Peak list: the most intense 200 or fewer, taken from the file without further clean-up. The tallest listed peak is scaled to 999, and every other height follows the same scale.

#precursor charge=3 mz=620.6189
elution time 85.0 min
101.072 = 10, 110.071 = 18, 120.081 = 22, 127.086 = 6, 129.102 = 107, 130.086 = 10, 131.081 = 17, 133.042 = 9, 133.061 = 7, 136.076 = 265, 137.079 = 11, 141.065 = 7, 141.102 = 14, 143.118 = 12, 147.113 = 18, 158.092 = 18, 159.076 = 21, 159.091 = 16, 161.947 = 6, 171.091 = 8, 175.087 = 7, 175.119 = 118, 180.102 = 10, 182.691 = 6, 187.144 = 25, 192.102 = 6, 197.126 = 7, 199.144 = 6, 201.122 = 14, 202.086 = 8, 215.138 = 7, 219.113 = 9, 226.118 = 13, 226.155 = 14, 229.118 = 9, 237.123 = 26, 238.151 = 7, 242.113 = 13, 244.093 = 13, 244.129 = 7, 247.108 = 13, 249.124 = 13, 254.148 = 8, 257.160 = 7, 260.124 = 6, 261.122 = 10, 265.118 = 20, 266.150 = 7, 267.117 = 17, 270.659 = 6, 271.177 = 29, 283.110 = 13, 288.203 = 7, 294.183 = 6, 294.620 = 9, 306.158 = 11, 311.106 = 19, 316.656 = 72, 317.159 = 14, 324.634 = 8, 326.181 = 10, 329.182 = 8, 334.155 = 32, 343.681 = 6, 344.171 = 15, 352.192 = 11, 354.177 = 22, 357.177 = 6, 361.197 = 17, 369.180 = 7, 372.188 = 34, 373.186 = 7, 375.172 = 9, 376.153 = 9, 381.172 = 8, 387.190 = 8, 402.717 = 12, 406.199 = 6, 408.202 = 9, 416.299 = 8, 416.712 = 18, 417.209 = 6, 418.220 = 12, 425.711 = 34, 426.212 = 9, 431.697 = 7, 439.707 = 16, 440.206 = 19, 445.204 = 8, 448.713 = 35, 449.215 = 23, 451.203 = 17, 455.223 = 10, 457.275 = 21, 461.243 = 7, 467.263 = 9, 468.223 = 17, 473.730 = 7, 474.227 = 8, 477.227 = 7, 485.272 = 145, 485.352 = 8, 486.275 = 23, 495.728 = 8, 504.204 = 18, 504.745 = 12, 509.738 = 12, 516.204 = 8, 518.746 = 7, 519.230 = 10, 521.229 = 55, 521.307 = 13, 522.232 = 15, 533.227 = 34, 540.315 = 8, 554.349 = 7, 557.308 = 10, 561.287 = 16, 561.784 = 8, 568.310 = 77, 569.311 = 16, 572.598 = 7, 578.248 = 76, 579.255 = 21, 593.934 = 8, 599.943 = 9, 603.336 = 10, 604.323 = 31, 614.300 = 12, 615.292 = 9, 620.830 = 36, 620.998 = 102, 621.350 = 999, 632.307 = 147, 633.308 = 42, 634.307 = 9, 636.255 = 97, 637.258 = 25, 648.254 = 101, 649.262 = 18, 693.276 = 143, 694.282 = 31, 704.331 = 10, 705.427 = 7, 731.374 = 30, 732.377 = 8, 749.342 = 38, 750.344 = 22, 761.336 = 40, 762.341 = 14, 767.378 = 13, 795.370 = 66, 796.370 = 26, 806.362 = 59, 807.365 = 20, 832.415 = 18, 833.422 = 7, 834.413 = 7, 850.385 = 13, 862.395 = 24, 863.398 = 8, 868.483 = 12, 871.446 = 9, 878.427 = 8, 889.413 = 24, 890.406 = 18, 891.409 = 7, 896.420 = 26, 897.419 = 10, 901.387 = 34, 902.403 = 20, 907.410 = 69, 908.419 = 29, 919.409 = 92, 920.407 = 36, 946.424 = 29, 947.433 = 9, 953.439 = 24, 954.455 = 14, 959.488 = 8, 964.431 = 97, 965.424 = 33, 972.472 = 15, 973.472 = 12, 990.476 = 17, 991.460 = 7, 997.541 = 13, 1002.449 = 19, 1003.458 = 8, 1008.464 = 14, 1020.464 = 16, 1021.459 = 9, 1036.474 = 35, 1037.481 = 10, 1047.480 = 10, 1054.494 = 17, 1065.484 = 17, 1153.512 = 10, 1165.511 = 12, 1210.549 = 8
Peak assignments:
y1: 175.119
y2: 361.197
y3: 521.229
y4: 693.276
y5: 806.362
y6: 907.410
y7: 964.431
y8: 1065.484
b3: 257.160
b4: 372.188
b5: 485.272
b6: 632.307
b6^2: 316.656
b7: 795.370
b8: 896.420
b8^2: 448.713
b9: 953.439
b9^2: 477.227
b10: 1054.494
y1-NH3: 158.092
y2-NH3: 344.171
y3-NH3: 504.204
y6-H2O^2: 445.204
y7-H2O: 946.424
b3-H2O^2: 120.081
b4-H2O: 354.177
b5-H2O: 467.263
b6-CH4SO: 568.310
b6-H2O: 614.300
b7-CH4SO: 731.374
b8-CH4SO: 832.415
b8-H2O^2: 439.707
b9-H2O^2: 468.223
b10-H2O: 1036.474
b10-H2O^2: 518.746
b10-NH3^2: 519.230
a5: 457.275
a7: 767.378
int(TG-CO): 131.081
int(TG-H2O): 141.065
int(TG): 159.076
int(TL-CO): 187.144
int(DI-CO): 201.122
int(TL): 215.138
int(DI): 229.118
int(YT-CO): 237.123
int(TGT-H2O): 242.113
int(GAD): 244.093
int(YT-H2O): 247.108
int(TGT): 260.124
int(YT): 265.118
int(M(+15.99)Y-CO): 283.110
int(M(+15.99)Y): 311.106
int(GADI): 357.177
int(TLD(+57.02)-H2O): 369.180
int(DIM(+15.99)): 376.153
int(TLD(+57.02)): 387.190
Imm-C(cam): 133.042
Imm-Y: 136.076
Imm-W: 159.091
Imm-Y iso1: 137.079
b6^2 iso1: 317.159
b8^2 iso1: 449.215
b5 iso1: 486.275
y3 iso1: 522.232
b6-CH4SO iso1: 569.311
b6 iso1: 633.308
b6 iso2: 634.307
y4 iso1: 694.282
b7-CH4SO iso1: 732.377
b7 iso1: 796.370
y5 iso1: 807.365
b8-CH4SO iso1: 833.422
b8 iso1: 897.419
y6 iso1: 908.419
y7-H2O iso1: 947.433
b10-H2O iso1: 1037.481
Match: KGADIM(+15.99)YTGTLD(+57.02)C(+57.02)WR - medium, 75%
Measured neutral mass: 1858.835 Da

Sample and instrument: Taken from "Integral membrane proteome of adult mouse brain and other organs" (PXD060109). The sample was sourced from Mus musculus. Membrane preparations extracted with 100 mM Na2CO3 pH 11, pellets solubilized in ComplexioLyte91, short SDS-PAGE, in-gel tryptic digestion; nanoLC C18 reversed-phase, LTQ Orbitrap XL (also Q Exactive HF-X), label-free quantification. Sample details: genotype: wild type; material: heart; extract: integral membrane fraction (carbonate-extracted); time: adult. The proteins were cleaved with trypsin.